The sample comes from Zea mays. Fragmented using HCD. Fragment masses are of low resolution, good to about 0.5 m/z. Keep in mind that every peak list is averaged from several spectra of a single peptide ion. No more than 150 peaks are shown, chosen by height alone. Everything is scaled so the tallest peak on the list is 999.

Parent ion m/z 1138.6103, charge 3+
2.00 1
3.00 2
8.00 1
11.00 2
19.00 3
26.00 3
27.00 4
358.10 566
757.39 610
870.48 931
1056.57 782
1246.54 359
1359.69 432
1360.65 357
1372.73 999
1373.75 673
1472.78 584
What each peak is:
757.39 → y7
870.48 → y8
1056.57 → y10
1246.54 → b12
1359.69 → b13
1360.65 → b13 isotope
1372.73 → y14
1373.75 → y14 isotope
1472.78 → b14
Plausible peptides:
1) SIEGSFRPGDTVLIIEDLVTSGASVLETAAPLR	60%